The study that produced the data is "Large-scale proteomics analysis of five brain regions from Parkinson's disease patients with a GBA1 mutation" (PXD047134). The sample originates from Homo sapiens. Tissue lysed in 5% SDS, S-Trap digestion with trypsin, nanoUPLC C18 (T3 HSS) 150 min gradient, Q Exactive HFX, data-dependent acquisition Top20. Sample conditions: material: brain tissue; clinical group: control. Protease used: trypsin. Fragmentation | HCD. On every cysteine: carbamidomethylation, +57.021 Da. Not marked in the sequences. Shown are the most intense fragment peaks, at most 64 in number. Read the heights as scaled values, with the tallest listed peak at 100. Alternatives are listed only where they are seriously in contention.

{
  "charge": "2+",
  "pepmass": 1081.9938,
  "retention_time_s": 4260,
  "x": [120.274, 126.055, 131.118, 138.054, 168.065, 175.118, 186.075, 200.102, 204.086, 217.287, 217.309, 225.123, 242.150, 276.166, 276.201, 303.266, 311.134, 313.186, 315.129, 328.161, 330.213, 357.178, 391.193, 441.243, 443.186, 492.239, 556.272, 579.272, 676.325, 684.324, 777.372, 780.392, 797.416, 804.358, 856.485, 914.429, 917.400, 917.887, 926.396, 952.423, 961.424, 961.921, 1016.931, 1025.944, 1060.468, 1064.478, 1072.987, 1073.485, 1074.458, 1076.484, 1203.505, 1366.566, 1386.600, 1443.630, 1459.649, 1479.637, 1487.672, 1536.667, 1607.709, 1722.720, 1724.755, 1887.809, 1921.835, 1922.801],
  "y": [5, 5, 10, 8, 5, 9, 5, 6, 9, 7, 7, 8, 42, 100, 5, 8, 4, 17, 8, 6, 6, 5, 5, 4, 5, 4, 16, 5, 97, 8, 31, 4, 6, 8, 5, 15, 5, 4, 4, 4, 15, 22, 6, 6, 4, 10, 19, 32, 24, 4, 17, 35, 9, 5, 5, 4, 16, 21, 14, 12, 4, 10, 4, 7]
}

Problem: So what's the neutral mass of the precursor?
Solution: 2161.973 Da, i.e. (m/z − 1.00728) × 2.

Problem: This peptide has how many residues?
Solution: Peptide length = 19 residues.

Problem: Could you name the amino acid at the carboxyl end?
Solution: The residue is arginine (R).

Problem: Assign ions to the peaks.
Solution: [(175.118, "y1"), (200.102, "internal QA"), (225.123, "b2-NH3"), (242.150, "b2"), (276.166, "y2"), (313.186, "b3"), (315.129, "internal AQD"), (328.161, "internal QAQ"), (357.178, "internal DAGI"), (391.193, "y3"), (441.243, "b4"), (443.186, "internal QAQD"), (492.239, "y4"), (556.272, "b5"), (579.272, "y5"), (676.325, "y6"), (684.324, "b7"), (777.372, "y7"), (780.392, "b8-NH3"), (797.416, "b8"), (804.358, "y14(2+)"), (914.429, "y8"), (952.423, "y17-H2O(2+)"), (961.424, "y17(2+)"), (961.921, "y17(2+) 13C"), (1016.931, "y18-NH3(2+)"), (1072.987, "prec-H2O(2+)"), (1073.485, "prec-NH3(2+)"), (1074.458, "y9"), (1203.505, "y10"), (1366.566, "y11"), (1386.600, "b12"), (1479.637, "y12"), (1487.672, "b13"), (1536.667, "y13"), (1607.709, "y14"), (1722.720, "y15"), (1887.809, "b17"), (1921.835, "y17")]

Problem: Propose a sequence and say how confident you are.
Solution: LQAQDAGIYECHTPSTDTR (very strong, 99%)

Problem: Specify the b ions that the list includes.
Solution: b2, b3, b4, b5, b7, b8, b12, b13 and b17.

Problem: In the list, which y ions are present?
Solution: y1, y2, y3, y4, y5, y6, y7, y8, y9, y10, y11, y12, y13, y14, y15 and y17.